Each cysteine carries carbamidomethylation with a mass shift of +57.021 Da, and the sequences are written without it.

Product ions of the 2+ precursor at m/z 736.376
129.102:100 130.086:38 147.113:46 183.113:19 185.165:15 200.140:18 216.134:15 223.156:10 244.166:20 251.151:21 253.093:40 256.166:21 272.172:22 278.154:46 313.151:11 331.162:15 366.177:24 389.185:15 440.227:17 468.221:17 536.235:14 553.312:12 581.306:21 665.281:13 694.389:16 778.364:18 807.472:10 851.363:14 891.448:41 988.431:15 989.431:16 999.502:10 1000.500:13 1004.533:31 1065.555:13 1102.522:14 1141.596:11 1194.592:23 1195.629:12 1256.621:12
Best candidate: SKDHLLLEEEMK
ID confidence: 0.99
Formula: C63H106N16O22S | Bonds covered: 10 of 11 | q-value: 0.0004 | Observed mass: 1470.737 Da
Peak labels:
m/z 129.102: y1-H2O
m/z 130.086: y1-NH3
m/z 147.113: y1
m/z 216.134: b2
m/z 223.156: int. HL-CO
m/z 251.151: int. HL
m/z 253.093: int. DH
m/z 278.154: y2
m/z 313.151: b3-H2O
m/z 331.162: b3
m/z 366.177: int. DHL
m/z 389.185: y3-H2O
m/z 440.227: a4
m/z 468.221: b4
m/z 536.235: y4
m/z 553.312: a5
m/z 581.306: b5
m/z 665.281: y5
m/z 694.389: b6
m/z 778.364: y6
m/z 807.472: b7
m/z 891.448: y7
m/z 1004.533: y8
m/z 1065.555: b9
m/z 1141.596: y9
m/z 1194.592: b10
m/z 1256.621: y10

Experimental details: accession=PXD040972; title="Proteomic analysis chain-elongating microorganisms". Cleaved with trypsin. How were the spectra acquired? On Q Exactive, using HCD.